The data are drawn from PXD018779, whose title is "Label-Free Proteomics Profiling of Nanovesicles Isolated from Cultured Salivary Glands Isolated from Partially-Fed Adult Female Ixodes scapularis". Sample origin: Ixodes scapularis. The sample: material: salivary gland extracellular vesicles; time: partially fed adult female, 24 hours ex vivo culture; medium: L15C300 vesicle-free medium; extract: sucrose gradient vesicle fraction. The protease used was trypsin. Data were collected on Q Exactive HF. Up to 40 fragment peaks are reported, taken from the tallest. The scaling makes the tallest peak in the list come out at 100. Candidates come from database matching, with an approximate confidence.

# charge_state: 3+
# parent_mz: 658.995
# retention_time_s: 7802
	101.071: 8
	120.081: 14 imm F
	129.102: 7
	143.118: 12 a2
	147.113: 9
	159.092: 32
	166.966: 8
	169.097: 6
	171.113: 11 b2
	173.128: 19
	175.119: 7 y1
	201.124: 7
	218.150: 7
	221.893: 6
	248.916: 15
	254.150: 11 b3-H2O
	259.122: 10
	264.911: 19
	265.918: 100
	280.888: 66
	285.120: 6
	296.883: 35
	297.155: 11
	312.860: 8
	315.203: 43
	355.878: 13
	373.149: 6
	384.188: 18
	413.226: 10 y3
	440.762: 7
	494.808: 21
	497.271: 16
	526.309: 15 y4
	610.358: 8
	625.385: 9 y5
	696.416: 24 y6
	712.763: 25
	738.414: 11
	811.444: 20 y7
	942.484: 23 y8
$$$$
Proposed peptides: {"VATVTDANNFMDAVLHTR": "very likely"}
Modified residues: none
Calculated monoisotopic mass: 1973.9629 Da
Explained intensity: 22%
Bond coverage: 8 of 17
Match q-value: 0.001
Measured neutral mass: 1973.963 Da
Cleavage: one end was not made by the enzyme